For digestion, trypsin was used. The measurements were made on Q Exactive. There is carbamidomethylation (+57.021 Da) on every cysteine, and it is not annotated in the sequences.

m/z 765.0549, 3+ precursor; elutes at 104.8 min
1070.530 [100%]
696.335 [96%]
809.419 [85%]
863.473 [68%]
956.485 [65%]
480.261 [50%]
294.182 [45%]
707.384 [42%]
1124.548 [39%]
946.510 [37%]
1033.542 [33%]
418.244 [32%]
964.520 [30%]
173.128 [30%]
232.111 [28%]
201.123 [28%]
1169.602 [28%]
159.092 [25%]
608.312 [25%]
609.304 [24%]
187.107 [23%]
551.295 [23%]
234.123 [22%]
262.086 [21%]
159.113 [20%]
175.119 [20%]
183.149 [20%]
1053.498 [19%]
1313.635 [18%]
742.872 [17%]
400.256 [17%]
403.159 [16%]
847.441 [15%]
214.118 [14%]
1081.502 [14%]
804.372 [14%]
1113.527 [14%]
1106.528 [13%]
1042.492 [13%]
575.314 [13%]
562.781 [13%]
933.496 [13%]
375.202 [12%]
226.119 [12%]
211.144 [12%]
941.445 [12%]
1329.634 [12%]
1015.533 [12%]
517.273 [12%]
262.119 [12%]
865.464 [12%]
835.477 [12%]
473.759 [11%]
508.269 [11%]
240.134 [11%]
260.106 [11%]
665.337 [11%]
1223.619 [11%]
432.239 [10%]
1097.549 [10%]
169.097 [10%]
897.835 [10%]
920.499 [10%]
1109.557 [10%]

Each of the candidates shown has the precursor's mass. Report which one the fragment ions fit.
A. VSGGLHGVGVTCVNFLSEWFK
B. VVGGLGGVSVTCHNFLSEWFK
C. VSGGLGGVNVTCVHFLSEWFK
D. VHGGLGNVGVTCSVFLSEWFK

A

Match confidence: 99%
Peak identities:
1070.53	y(8)
696.34	y(5)
809.42	y(6)
863.47	b(10)
956.49	y(7)
480.26	y(3)
294.18	y(2)
707.38	b(8)
1124.55	b(12)
946.51	b(11)-18
964.52	b(11)
173.13	internal VT-28
232.11	internal CV-28
201.12	internal VT
1169.60	y(9)
159.09	Imm-W
608.31	b(7)
609.30	y(4)
187.11	b(2)
551.30	b(6)
234.12	internal NF-28
262.09	internal TC
159.11	a(2)
1053.50	y(8)-17
742.87	b(15)^2
403.16	internal SEW
214.12	internal VN
562.78	b(12)^2
226.12	b(3)-18
1329.63	y(10)
262.12	internal NF
835.48	a(10)
473.76	b(11)-18^2
260.11	internal CV
1223.62	b(13)
432.24	b(10)^2
1097.55	y(20)^2
169.10	b(2)-18
Probable co-eluting peptide: GPQFASLHPLFETFAVSLATHNDSIAER, 4+, precursor 764.64. Ions: y(1) 175.12, y(3) 375.20, y(5) 575.31, y(8) 941.45, y(9) 1042.49, y(10) 1113.53